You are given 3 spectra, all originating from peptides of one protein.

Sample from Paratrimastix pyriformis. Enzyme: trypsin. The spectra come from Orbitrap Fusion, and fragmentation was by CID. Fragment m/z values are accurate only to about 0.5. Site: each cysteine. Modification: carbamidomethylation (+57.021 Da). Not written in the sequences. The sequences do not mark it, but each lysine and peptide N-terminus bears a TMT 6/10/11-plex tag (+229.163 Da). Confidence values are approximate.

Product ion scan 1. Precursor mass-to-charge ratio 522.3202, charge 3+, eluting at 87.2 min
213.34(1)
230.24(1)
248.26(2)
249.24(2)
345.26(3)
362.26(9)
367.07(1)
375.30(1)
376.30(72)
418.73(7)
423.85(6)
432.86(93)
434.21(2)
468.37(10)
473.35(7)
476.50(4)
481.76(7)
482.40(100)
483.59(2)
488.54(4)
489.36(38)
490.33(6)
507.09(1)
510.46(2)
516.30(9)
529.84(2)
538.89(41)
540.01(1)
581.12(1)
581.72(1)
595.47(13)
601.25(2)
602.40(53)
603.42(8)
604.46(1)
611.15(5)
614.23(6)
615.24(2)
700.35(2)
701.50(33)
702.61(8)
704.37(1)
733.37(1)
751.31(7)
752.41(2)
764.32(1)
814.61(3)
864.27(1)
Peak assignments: [(376.30, "y1"), (489.36, "y2"), (602.40, "y3"), (701.50, "y4"), (814.61, "y5"), (476.50, "y6++"), (611.15, "y9++"), (345.26, "b1"), (614.23, "b4"), (751.31, "b5"), (432.86, "b6++"), (482.40, "b7++"), (538.89, "b8++"), (595.47, "b9++"), (423.85, "b6-H2O++"), (473.35, "b7-H2O++"), (529.84, "b8-H2O++"), (516.30, "precursor-H2O+++"), (490.33, "y2 M+1"), (603.42, "y3 M+1"), (615.24, "b4 M+1"), (702.61, "y4 M+1"), (752.41, "b5 M+1")]
Candidate: DGPDHLVIIK (99%)

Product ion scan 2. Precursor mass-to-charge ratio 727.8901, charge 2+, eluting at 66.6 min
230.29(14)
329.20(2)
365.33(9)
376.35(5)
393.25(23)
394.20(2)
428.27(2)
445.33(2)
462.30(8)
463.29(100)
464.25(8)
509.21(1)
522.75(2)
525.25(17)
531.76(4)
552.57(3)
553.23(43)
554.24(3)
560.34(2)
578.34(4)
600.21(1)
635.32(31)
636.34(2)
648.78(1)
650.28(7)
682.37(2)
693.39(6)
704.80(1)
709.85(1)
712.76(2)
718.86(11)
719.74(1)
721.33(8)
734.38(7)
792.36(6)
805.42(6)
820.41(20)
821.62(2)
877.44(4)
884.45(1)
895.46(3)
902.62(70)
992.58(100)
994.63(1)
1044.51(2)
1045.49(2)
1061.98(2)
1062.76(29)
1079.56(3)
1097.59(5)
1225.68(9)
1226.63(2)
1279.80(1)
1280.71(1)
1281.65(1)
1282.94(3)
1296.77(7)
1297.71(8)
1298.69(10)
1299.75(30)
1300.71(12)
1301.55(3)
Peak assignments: [(376.35, "y1"), (463.29, "y2"), (578.34, "y3"), (635.32, "y4"), (734.38, "y5"), (805.42, "y6"), (902.62, "y7"), (531.76, "y8++"), (393.25, "b1"), (553.23, "b2"), (650.28, "b3"), (721.33, "b4"), (820.41, "b5"), (877.44, "b6"), (992.58, "b7"), (1079.56, "b8"), (560.34, "y3-H2O"), (1045.49, "y8-NH3"), (365.33, "a1"), (525.25, "a2"), (693.39, "a4"), (792.36, "a5"), (718.86, "precursor-H2O++"), (394.20, "b1 M+1"), (464.25, "y2 M+1"), (554.24, "b2 M+1"), (636.34, "y4 M+1")]
Candidate: YCPAVGDSK (99%)

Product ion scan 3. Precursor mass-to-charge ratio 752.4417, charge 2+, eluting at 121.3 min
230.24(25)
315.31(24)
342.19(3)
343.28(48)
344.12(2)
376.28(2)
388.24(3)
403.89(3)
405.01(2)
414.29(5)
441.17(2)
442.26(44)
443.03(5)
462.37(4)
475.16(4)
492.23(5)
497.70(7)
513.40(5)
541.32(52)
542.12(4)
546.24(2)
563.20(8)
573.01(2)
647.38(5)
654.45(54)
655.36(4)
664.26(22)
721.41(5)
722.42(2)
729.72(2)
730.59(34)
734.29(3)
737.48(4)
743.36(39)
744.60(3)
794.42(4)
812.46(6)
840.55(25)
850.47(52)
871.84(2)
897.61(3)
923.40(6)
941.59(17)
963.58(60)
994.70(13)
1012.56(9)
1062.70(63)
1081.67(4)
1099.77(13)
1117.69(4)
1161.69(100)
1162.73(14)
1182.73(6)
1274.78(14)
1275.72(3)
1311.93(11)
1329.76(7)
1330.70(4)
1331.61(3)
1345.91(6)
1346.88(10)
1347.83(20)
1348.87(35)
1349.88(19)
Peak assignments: [(492.23, "y4"), (563.20, "y5"), (664.26, "y6"), (850.47, "y7"), (963.58, "y8"), (1062.70, "y9"), (1161.69, "y10"), (343.28, "b1"), (442.26, "b2"), (541.32, "b3"), (654.45, "b4"), (840.55, "b5"), (941.59, "b6"), (1012.56, "b7"), (1099.77, "b8"), (1329.76, "b10"), (388.24, "y3-NH3"), (475.16, "y4-NH3"), (546.24, "y5-NH3"), (647.38, "y6-NH3"), (994.70, "b7-H2O"), (1081.67, "b8-H2O"), (1182.73, "b9-H2O"), (1311.93, "b10-H2O"), (315.31, "a1"), (414.29, "a2"), (513.40, "a3"), (812.46, "a5"), (743.36, "precursor-H2O++"), (655.36, "b4 M+1"), (1162.73, "y10 M+1"), (1330.70, "b10 M+1")]
Candidate: IVVLWTASTER (99%)

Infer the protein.
inositol-3-phosphate synthase (PAPYR_1227, A0ABQ8USF5).

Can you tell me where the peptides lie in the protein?
IVVLWTASTER (221-231), DGPDHLVIIK (376-385), YCPAVGDSK (386-394).

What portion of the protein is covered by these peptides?
6% of the sequence (30 out of 530 residues).